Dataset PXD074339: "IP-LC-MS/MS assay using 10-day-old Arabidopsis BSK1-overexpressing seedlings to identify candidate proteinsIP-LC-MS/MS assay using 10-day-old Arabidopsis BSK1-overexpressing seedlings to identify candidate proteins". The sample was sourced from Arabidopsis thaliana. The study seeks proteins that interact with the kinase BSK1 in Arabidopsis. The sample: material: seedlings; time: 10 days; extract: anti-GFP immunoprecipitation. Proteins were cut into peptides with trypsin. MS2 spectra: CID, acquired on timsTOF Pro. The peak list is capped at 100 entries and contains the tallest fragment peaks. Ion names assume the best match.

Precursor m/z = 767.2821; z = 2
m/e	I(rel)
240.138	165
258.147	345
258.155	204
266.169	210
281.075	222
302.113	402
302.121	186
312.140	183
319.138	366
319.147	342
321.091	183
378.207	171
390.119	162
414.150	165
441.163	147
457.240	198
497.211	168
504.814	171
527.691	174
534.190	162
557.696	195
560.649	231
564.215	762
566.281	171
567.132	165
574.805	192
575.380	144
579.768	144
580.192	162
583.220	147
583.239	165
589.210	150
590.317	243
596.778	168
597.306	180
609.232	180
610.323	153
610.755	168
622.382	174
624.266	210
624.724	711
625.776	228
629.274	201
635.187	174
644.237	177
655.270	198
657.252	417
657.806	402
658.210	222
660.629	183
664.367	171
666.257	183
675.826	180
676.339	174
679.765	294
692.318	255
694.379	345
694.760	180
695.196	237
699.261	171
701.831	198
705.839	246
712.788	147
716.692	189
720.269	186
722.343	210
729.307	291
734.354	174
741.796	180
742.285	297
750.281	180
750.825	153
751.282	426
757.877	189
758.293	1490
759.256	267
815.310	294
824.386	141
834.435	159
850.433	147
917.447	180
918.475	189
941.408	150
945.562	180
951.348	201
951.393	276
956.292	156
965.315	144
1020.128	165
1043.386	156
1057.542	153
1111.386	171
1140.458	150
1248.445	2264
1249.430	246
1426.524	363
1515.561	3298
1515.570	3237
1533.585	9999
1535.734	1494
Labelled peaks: nothing assigned
Putative peptide: unassigned